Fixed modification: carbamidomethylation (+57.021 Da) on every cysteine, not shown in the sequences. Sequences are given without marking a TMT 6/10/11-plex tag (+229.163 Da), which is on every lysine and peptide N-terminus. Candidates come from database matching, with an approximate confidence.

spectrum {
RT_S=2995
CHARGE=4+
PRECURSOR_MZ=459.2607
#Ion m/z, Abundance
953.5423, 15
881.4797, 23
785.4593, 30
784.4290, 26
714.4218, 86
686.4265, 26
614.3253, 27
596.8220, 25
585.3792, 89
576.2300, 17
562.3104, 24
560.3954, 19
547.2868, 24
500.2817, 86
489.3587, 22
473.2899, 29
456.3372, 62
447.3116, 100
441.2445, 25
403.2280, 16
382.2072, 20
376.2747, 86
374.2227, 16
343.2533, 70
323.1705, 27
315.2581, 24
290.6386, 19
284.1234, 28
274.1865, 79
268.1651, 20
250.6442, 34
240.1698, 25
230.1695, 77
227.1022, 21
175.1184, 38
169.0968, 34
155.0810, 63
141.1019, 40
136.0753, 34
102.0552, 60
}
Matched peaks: y(1) (175.12) | y(2) (274.19) | y(3) (403.23) | y(4) (500.28) | y(4)^2 (250.64) | y(5) (614.33) | y(7) (784.43) | y(8) (881.48) | y(8)^2 (441.24) | b(1) (343.25) | b(2) (456.34) | b(3) (585.38) | b(4) (714.42) | b(5) (785.46) | b(7) (953.54) | a(1) (315.26) | a(4) (686.43) | int. AP-CO (141.10) | int. PG (155.08) | int. AP (169.10) | int. PE (227.10) | int. PGI (268.17) | int. PAPG (323.17) | int. PGIN (382.21) | immonium E (102.06) | cleaved tag (230.17)
Proposed peptides: {"IIEEAPAPGINPEVR": "99%"}
Theoretical neutral mass: 1833.0199 Da; Mass error: -3.4 ppm; Backbone bonds with an ion: 12 of 14; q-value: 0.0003; Neutral mass: 1833.014 Da; Order not fixed by the main ion series: P6-A7, G9-I10

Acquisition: Source organism: Mus musculus. Sample details: material: CD4+ T cell blasts; extract: streptavidin affinity purification; mixed: p110δ-AviTag vs control pull-down, unstimulated vs TCR-stimulated. Proteins were cut into peptides with trypsin. Measured on Q Exactive Plus (HCD).